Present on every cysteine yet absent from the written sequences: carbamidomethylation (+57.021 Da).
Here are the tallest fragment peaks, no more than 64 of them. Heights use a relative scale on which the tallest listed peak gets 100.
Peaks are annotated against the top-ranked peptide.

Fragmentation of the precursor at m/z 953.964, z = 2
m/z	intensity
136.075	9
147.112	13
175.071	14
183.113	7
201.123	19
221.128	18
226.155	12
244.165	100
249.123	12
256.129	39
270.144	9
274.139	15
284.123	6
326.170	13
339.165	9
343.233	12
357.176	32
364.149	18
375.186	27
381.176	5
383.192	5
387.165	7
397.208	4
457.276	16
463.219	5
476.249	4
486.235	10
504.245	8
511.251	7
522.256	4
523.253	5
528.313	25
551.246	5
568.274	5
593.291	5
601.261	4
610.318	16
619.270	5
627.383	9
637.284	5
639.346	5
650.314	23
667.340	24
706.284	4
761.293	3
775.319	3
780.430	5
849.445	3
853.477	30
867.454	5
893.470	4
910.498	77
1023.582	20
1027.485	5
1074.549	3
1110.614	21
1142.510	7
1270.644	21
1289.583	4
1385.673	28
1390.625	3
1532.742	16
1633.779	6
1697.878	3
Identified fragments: {"147.112": "y(1) +K", "244.165": "y(2) +P", "343.233": "y(3) +V", "457.276": "y(4) +N", "528.313": "y(5) +A", "627.383": "y(6) +V", "853.477": "y(8) +PE", "910.498": "y(9) +G", "1023.582": "y(10) +L", "1110.614": "y(11) +S", "1270.644": "y(12) +C", "1385.673": "y(13) +D", "1532.742": "y(14) +F", "1633.779": "y(15) +T", "175.071": "b(2) +SS", "274.139": "b(3) +V", "375.186": "b(4) +T", "522.256": "b(5) +F", "637.284": "b(6) +D", "226.155": "y(2)-H2O", "893.470": "y(9)-NH3", "256.129": "b(3)-H2O", "357.176": "b(4)-H2O", "504.245": "b(5)-H2O", "619.270": "b(6)-H2O", "183.113": "VT-H2O internal", "201.123": "VT internal", "221.128": "TF-CO internal", "249.123": "TF internal", "284.123": "GPE internal", "326.170": "PEV internal", "364.149": "TFD internal", "383.192": "GPEV internal", "397.208": "LGPE internal", "463.219": "VTFD internal", "511.251": "PEVAN internal", "610.318": "PEVANV internal"}
Likeliest peptide: SSVTFDCSLGPEVANVPK (0.99)
Modifications: only the fixed ones; Molecular formula: C82H131N21O29S; Matched intensity: 79%; Bonds covered: 15 of 17; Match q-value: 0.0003; From protein: Polymeric immunoglobulin receptor (PIGR, P81265); Protein positions: 251-268; Taxon: Bos taurus; Precursor neutral mass: 1905.913 Da; Residues the ladder does not order: P11-E12

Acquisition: The sample was taken from Bos taurus. Experimental condition: material: rumen fluid; extract: SDS lysate, in-gel tryptic digest. The peptides result from digestion with trypsin. Acquired on Q Exactive HF.